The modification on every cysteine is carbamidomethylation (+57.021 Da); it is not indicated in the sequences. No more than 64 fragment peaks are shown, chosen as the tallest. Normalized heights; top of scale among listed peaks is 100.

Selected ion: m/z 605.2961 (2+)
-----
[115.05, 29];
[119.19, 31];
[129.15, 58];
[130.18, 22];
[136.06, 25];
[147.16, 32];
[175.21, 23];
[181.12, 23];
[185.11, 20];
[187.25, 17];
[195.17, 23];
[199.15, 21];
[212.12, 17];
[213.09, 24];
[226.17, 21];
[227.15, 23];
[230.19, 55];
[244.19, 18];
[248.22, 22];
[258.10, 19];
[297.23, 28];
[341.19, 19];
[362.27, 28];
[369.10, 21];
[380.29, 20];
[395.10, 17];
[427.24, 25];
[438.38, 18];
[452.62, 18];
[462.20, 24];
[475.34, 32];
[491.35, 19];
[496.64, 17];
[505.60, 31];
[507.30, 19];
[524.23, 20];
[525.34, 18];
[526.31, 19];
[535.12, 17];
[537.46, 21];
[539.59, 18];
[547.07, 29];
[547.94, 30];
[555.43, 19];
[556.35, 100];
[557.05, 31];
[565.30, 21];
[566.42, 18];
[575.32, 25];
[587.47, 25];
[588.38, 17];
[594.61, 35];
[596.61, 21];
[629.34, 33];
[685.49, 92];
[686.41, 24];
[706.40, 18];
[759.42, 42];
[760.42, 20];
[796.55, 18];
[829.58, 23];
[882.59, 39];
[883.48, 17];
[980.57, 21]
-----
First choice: TQS[Phospho]QPILNTK
Confidence in the match: 0.99
Lower-ranked matches: none in contention
Molecular formula: C48H85N14O20P | Calculated monoisotopic mass: 1208.5802 Da | Precursor error: -2.1 ppm | Matched intensity: 41% | Protein match: Potassium voltage-gated channel subfamily B member 1 (KCNB1, Q14721) | Residues: 539-548 | Organism: Homo sapiens | Measured neutral mass: 1208.578 Da | Residues whose order the peaks leave open: T1-Q2, S3-Q4, P5-I6
Assignments:
| m/z | ion |
|---|---|
| 556.35 | precursor-H3PO4++ |
| 685.49 | y6+ |
| 129.15 | y1-H2O+ |
| 230.19 | b2+ |
| 882.59 | y8-H3PO4+ |
| 147.16 | y1+ |
| 475.34 | y4+ |
| 362.27 | y3+ |
| 427.24 | b4-H3PO4+ |
| 686.41 | y6+ M+1 |
| 213.09 | b2-NH3+ |
| 248.22 | y2+ |
| 596.61 | precursor-H2O++ |
| 980.57 | y8+ |
| 369.10 | a3+ |
| 524.23 | b5-H3PO4+ |
| 507.30 | b4-H2O+ |
| 796.55 | y7-NH3+ |
| 883.48 | y8-H3PO4+ M+1 |
| 212.12 | b2-H2O+ |

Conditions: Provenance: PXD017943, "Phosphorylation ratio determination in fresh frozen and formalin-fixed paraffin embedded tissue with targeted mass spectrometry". The sample was prepared from Homo sapiens. Experimental condition: material: fresh frozen brain tissue; clinical group: normal brain. What were the spectra measured on? Orbitrap Fusion Lumos. Fragment m/z values are accurate only to about 0.5.